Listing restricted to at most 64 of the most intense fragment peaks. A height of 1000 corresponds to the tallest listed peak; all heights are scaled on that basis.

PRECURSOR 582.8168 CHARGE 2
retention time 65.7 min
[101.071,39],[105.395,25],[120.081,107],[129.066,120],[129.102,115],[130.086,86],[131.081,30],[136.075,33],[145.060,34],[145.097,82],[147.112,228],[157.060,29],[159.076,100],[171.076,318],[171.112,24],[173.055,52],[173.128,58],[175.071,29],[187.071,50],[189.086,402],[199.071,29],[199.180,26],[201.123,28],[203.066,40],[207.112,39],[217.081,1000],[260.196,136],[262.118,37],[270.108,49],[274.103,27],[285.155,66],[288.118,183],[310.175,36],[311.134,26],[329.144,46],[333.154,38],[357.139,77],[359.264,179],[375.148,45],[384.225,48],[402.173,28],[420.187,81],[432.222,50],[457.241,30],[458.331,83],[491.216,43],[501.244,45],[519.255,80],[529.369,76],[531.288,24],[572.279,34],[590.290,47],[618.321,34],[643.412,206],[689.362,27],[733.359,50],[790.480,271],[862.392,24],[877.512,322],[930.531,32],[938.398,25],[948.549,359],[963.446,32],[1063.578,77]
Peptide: TDASFNAVVLK
Conf.: confident, 99%
Runners-up: none in contention
Calculated monoisotopic mass: 1163.6186 Da
Precursor error: +0.4 ppm
Share of listed intensity explained: 74%
Cleavages seen: 10 of 10
Precursor neutral mass: 1163.619 Da
Assignments:
| m/z | ion |
|---|---|
| 120.081 | imm(F) |
| 129.102 | y1-18 |
| 130.086 | y1-17 |
| 131.081 | int. AS-28 |
| 147.112 | y1 |
| 159.076 | int. AS |
| 171.112 | int. AV |
| 187.071 | int. DA |
| 189.086 | a2 |
| 199.071 | b2-18 |
| 217.081 | b2 |
| 260.196 | y2 |
| 262.118 | int. FN |
| 270.108 | b3-18 |
| 274.103 | int. DAS |
| 285.155 | int. NAV |
| 288.118 | b3 |
| 333.154 | int. FNA |
| 357.139 | b4-18 |
| 359.264 | y3 |
| 375.148 | b4 |
| 384.225 | int. NAVV |
| 420.187 | int. ASFN |
| 432.222 | int. FNAV |
| 458.331 | y4 |
| 529.369 | y5 |
| 643.412 | y6 |
| 790.480 | y7 |
| 877.512 | y8 |
| 930.531 | y9-18 |
| 948.549 | y9 |
| 1063.578 | y10 |

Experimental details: The sample was taken from Marchantia polymorpha. Sample details: run type: fraction series; material: thallus with rhizoids; pooled conditions: Tak-1, Tak-2, Mpfer-1, Mpmri-1; extract: strong cation exchange fractionation; fraction: SCX fraction 5. Digested with trypsin. Acquisition: HCD on Q Exactive Plus.